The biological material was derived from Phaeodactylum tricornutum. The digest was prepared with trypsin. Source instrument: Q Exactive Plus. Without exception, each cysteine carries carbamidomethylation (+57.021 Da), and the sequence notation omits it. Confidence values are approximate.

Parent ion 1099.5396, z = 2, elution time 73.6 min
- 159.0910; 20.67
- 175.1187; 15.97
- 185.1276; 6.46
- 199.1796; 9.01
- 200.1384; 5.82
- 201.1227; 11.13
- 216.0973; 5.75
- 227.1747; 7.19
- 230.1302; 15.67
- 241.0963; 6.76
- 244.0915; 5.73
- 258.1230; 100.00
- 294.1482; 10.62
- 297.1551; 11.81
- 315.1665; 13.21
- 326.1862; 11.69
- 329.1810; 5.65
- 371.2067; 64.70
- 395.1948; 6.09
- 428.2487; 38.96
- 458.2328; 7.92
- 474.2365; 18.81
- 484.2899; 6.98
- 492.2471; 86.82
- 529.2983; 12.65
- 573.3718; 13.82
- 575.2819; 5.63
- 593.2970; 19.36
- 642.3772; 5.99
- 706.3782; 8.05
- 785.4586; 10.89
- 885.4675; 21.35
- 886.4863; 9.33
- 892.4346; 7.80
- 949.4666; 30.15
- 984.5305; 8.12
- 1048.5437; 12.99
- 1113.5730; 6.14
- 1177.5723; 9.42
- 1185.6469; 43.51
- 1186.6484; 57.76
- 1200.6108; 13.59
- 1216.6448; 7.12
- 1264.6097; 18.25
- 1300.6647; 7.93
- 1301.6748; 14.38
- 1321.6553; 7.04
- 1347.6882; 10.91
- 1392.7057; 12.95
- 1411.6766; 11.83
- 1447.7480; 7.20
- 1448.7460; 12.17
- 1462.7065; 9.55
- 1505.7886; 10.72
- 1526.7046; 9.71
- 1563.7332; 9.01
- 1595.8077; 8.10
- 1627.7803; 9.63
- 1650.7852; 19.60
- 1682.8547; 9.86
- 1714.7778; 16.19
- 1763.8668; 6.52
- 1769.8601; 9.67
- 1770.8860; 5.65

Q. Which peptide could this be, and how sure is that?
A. WALLSTDFSEVGGELTPTM[Oxidation]K [99%]

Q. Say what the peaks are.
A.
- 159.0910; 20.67 imm W
- 175.1187; 15.97 unassigned
- 185.1276; 6.46 int. AL
- 199.1796; 9.01 int. LL-CO
- 200.1384; 5.82 unassigned
- 201.1227; 11.13 int. LS
- 216.0973; 5.75 unassigned
- 227.1747; 7.19 int. LL
- 230.1302; 15.67 a2
- 241.0963; 6.76 unassigned
- 244.0915; 5.73 int. GGE
- 258.1230; 100.00 b2
- 294.1482; 10.62 y2
- 297.1551; 11.81 unassigned
- 315.1665; 13.21 unassigned
- 326.1862; 11.69 unassigned
- 329.1810; 5.65 unassigned
- 371.2067; 64.70 b3
- 395.1948; 6.09 y3
- 428.2487; 38.96 y4-CH4SO
- 458.2328; 7.92 unassigned
- 474.2365; 18.81 y4-H2O
- 484.2899; 6.98 b4
- 492.2471; 86.82 y4
- 529.2983; 12.65 y5-CH4SO
- 573.3718; 13.82 unassigned
- 575.2819; 5.63 y5-H2O
- 593.2970; 19.36 y5
- 642.3772; 5.99 y6-CH4SO
- 706.3782; 8.05 y6
- 785.4586; 10.89 unassigned
- 885.4675; 21.35 y9-CH4SO
- 886.4863; 9.33 unassigned
- 892.4346; 7.80 y8
- 949.4666; 30.15 y9
- 984.5305; 8.12 y10-CH4SO
- 1048.5437; 12.99 y10
- 1113.5730; 6.14 y11-CH4SO
- 1177.5723; 9.42 y11
- 1185.6469; 43.51 unassigned
- 1186.6484; 57.76 unassigned
- 1200.6108; 13.59 y12-CH4SO
- 1216.6448; 7.12 unassigned
- 1264.6097; 18.25 y12
- 1300.6647; 7.93 unassigned
- 1301.6748; 14.38 unassigned
- 1321.6553; 7.04 unassigned
- 1347.6882; 10.91 unassigned
- 1392.7057; 12.95 unassigned
- 1411.6766; 11.83 y13
- 1447.7480; 7.20 unassigned
- 1448.7460; 12.17 unassigned
- 1462.7065; 9.55 y14-CH4SO
- 1505.7886; 10.72 unassigned
- 1526.7046; 9.71 y14
- 1563.7332; 9.01 unassigned
- 1595.8077; 8.10 unassigned
- 1627.7803; 9.63 unassigned
- 1650.7852; 19.60 y16-CH4SO
- 1682.8547; 9.86 unassigned
- 1714.7778; 16.19 y16
- 1763.8668; 6.52 y17-CH4SO
- 1769.8601; 9.67 unassigned
- 1770.8860; 5.65 unassigned

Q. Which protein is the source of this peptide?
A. Long-chain acyl-CoA synthetase 4 (U5TS58), residues 625 to 644.

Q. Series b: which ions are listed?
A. b2, b3 and b4.